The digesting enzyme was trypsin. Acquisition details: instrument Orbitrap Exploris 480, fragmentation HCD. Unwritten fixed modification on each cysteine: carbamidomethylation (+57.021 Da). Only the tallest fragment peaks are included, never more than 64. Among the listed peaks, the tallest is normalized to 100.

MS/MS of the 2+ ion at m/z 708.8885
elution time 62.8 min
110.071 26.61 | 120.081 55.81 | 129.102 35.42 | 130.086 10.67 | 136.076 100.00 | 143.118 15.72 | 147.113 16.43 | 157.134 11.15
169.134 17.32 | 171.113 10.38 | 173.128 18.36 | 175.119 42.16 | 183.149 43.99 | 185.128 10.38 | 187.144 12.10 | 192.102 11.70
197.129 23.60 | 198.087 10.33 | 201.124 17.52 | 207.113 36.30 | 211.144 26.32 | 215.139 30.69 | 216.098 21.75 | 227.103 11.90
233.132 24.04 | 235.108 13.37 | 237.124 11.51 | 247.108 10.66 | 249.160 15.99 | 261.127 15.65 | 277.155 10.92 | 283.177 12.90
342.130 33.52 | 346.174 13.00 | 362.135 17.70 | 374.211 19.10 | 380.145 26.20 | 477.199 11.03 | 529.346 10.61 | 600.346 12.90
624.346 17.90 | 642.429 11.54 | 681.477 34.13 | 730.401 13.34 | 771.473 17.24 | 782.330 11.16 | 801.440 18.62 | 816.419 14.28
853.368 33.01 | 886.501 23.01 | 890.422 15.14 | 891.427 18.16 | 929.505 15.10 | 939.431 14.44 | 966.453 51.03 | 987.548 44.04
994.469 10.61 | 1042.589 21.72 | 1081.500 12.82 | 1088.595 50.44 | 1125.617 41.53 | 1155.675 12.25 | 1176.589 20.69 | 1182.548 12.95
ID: GGTLTTDELLQIR (near certain)
PTMs: none
Precursor mass error: +0.3 ppm
Explained intensity: 16%
Measured neutral mass: 1415.762 Da
Stretches of unproven order: G1-T3, L10-I12
Peak labels: 1088.595 is y9; 987.548 is y8; 175.119 is y1; 886.501 is y7; 216.098 is b3; 771.473 is y6; 642.429 is y5; 529.346 is y4; 198.087 is b3-H2O
Another precursor seems to contribute: YTDLPEDYPNLAAFHTVR [z=3] - 380.145 is b3; 730.401 is y6; 801.440 is y7; 1125.617 is y10